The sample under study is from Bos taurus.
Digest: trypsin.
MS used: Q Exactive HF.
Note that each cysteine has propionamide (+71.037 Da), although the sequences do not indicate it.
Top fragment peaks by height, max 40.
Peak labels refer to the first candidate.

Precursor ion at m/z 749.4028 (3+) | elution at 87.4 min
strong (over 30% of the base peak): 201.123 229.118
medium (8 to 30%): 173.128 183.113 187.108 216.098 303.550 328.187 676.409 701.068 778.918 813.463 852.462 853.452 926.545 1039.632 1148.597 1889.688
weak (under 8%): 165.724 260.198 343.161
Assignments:
ion	m/z
y2 +LK	260.20
y6	676.41
y7 +H	813.46
y8 +L	926.55
y9 +I	1039.63
y14^2	778.92
y15^2 +F	852.46
b2 +DI	229.12
b3 +V	328.19
a2	201.12
int. VS	187.11
int. SQ	216.10
Peptide: DIVSQFGMETVILHTALMLK
Est. probability: 90%
Not ruled out: none close
Theoretical neutral mass: 2245.1850 Da | Mass error: +0.7 ppm | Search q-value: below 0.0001 | Source protein: DENN domain containing 10 (DENND10, A0ABI0NIS7) | Residues: 163-182 | Stretches of unproven order: D1-I2, S4-Q5, G7-V11, T15-M18, L19-K20